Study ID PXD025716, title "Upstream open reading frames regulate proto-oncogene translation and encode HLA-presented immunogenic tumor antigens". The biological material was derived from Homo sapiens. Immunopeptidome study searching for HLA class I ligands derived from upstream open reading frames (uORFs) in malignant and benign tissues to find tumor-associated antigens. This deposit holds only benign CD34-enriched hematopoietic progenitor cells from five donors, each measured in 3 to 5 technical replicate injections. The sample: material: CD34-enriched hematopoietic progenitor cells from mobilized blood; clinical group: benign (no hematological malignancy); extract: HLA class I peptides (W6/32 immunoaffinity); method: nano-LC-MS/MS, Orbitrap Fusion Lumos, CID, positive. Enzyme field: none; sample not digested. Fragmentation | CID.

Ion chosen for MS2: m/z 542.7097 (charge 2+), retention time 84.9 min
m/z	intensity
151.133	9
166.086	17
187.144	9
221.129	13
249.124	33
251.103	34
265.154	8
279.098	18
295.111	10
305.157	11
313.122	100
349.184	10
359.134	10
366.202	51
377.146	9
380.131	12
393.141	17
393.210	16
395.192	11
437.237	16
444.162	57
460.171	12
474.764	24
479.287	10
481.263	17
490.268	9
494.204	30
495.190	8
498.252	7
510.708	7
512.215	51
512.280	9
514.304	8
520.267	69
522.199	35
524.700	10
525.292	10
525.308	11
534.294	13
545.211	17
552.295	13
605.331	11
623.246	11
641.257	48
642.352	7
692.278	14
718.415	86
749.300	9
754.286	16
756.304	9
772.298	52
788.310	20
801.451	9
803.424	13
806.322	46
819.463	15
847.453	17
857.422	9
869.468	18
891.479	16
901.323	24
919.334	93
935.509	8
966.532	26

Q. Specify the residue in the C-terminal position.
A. F = phenylalanine.

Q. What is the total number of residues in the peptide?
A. Peptide length = 9 residues.

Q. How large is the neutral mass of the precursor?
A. By the relation M = (m/z − 1.00728) × 2, M is 1083.405 Da.

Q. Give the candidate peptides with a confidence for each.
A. DYGGFTMM[Oxidation]F (confidence 99%)

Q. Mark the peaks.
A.
166.086,y1
249.124,y2-CH4SO
251.103,a2
279.098,b2
295.111,y2-H2O
313.122,y2
380.131,int(TMM[Oxidation])
393.141,b4
444.162,y3
510.708,prec-CH4SO^2
522.199,b5-H2O
545.211,y4
623.246,b6-H2O
641.257,b6
692.278,y5
749.300,y6
754.286,b7-H2O
772.298,b7
788.310,y7-H2O
806.322,y7
901.323,b8-H2O
919.334,b8
Likely also present: ILSQYITFV (2+, m/z 542.31): y2 265.154, y3 366.202, y4 479.287, b5 605.331, y5 642.352, b6 718.415, b7 819.463, b8 966.532